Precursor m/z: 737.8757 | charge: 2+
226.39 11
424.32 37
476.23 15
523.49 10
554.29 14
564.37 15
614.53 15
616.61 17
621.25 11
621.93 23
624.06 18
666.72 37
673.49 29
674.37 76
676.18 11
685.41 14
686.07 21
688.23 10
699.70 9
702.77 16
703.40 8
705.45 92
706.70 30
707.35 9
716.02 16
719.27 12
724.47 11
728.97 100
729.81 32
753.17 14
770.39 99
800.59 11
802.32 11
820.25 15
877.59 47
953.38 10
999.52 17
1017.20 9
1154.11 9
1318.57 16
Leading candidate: EALQRGDTQTAER - very likely, 90%
Theoretical neutral mass: 1473.7172 Da | Precursor mass error: +13.3 ppm | Bond coverage: 5 of 12 | Observed mass: 1473.737 Da
Peaks accounted for:
- b4-H2O, 424.32
- y4, 476.23
- y12++, 673.49
- y6, 705.45
- parent-H2O++, 728.97
- b7, 770.39
- y7-H2O, 802.32
- y7, 820.25
- y8, 877.59
- b9, 999.52

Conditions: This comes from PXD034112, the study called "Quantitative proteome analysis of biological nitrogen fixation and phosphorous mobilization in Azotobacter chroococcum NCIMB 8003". Conditions of this sample: organism: Azotobacter chroococcum; strain: NCIMB 8003; material: cells. Cleavage enzyme: trypsin. Precursors were fragmented using CID; instrument: Orbitrap Fusion. Low-resolution MS/MS; allow 0.5 m/z on fragment masses.